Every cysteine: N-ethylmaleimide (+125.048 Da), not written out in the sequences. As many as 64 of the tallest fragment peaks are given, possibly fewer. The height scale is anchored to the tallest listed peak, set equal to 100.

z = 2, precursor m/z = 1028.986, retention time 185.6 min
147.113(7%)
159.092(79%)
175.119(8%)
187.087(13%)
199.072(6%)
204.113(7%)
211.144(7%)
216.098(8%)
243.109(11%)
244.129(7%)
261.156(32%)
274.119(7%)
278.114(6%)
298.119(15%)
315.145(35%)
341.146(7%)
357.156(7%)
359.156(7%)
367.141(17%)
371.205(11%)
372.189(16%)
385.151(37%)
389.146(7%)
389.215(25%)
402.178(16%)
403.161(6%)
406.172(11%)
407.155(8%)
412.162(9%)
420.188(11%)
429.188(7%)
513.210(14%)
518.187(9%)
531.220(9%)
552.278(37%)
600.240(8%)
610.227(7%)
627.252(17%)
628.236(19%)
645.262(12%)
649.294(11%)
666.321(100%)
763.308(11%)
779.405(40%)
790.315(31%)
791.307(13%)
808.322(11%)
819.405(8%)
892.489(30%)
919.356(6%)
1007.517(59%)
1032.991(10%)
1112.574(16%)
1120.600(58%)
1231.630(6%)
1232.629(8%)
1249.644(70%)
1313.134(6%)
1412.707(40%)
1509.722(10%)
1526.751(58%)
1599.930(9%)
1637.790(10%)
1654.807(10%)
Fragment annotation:
  147.113 y1 +K
  261.156 y2 +N
  389.215 y3 +Q
  552.278 y4 +Y
  666.321 y5 +N
  779.405 y6 +I
  892.489 y7 +L
  1007.517 y8 +D
  1120.600 y9 +L
  1249.644 y10 +E
  1412.707 y11 +Y
  1526.751 y12 +N
  1654.807 y13 +Q
  403.161 b3 +ESW
  531.220 b4 +Q
  645.262 b5 +N
  808.322 b6 +Y
  244.129 y2-NH3
  371.205 y3-H2O
  372.189 y3-NH3
  649.294 y5-NH3
  1231.630 y10-H2O
  1509.722 y12-NH3
  1637.790 y13-NH3
  199.072 b2-H2O
  385.151 b3-H2O
  513.210 b4-H2O
  627.252 b5-H2O
  628.236 b5-NH3
  790.315 b6-H2O
  791.307 b6-NH3
  919.356 b7-H2O
  243.109 internal QN
  274.119 internal SW
  278.114 internal NY
  315.145 internal WQ
  389.146 internal NYE-H2O
  402.178 internal SWQ
  406.172 internal QNY
  407.155 internal NYE
  429.188 internal WQN
  159.092 W immonium
  1232.629 y10-H2O 13C
Proposed peptide: ESWQNYELDLINYQNK
Chance of being right: 99%
Molecular formula: C92H133N23O31
Theoretical neutral mass: 2055.9538 Da
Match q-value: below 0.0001

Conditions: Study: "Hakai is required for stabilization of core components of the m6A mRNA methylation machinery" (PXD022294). Origin (species): Drosophila melanogaster. Sample conditions: strain: S2R+; material: cells; genotype: control knockdown (lacZ dsRNA). Proteolysis was carried out with trypsin. The mass spectrometer used was Q Exactive Plus, with HCD as the fragmentation method.